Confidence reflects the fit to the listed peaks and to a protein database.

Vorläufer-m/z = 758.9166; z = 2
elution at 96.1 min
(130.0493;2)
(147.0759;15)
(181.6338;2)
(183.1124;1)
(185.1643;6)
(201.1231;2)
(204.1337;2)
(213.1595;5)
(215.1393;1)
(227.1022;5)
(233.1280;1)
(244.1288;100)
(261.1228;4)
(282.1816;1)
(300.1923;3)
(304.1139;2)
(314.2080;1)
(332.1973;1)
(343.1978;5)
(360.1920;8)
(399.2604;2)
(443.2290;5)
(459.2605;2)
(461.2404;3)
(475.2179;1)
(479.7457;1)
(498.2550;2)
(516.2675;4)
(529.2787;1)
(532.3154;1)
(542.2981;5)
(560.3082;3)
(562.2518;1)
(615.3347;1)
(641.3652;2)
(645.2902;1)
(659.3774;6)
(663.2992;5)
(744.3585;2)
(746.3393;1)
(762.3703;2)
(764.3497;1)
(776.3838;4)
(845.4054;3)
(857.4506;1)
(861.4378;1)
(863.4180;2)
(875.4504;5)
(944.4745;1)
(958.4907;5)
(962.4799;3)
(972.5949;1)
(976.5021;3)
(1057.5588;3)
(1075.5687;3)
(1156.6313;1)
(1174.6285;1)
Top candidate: VITSDPYVTVVVPQ
Assignment confidence: 0.99
Precursor error: +0.1 ppm; Intensity explained: 81%; Backbone bonds with an ion: 10 of 13; Specificity: one end was not made by the enzyme
Interpreted peaks:
- y1, 147.08
- y2, 244.13
- y3, 343.20
- b2, 213.16
- b3, 314.21
- b5, 516.27
- b7, 776.38
- b8, 875.45
- b9, 976.50
- b10, 1075.57
- b11, 1174.63
- y1-NH3, 130.05
- y2-NH3, 227.10
- b5-H2O, 498.26
- b9-H2O, 958.49
- b10-H2O, 1057.56
- b11-H2O, 1156.63
- a2, 185.16
- int. VT-H2O, 183.11
- int. VT, 201.12
- int. IT, 215.14
- int. PY-CO, 233.13
- int. PY, 261.12
- int. VTV-H2O, 282.18
- int. VTV, 300.19
- int. TSD, 304.11
- int. PYV, 360.19
- int. VTVV, 399.26
- int. PYVT, 461.24
- int. DPYV, 475.22
- int. PYVTV, 560.31
- int. PYVTVV, 659.38

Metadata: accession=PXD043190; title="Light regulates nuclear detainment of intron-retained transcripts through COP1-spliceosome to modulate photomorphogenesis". Sample source (organism): Arabidopsis thaliana. Digestion enzyme: trypsin. Instrument and fragmentation method: Orbitrap Fusion, HCD.